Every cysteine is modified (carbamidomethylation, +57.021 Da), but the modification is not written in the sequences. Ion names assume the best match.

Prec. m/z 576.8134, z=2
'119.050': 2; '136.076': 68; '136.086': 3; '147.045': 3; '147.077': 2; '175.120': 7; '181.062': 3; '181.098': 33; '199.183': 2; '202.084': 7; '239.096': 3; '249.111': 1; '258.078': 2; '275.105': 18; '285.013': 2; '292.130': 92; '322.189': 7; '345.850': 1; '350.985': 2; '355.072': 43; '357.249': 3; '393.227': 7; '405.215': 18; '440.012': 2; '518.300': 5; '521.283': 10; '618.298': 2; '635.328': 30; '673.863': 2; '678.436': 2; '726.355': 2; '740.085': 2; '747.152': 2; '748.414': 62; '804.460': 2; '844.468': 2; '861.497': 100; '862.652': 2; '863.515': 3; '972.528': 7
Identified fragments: y1 175.120; y2 322.189; y3 393.227; y4 521.283; y5 635.328; y6 748.414; y7 861.497; b2 292.130; b3 405.215; b4 518.300; y5-NH3 618.298; y7-NH3 844.468; y8-NH3 972.528; b2-NH3 275.105; imm Y 136.076
Assignment: YQILNQAFR
ID confidence: secure, 99%
Explained intensity: 77%
Bonds covered: 7 of 8
Protein: Haloacid dehalogenase-like hydrolase domain-containing protein 2 (HDHD2, Q9H0R4)
Measured neutral mass: 1151.612 Da
Order taken from the database: Y1-Q2

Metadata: The sample originates from Homo sapiens. Fragmentation | HCD.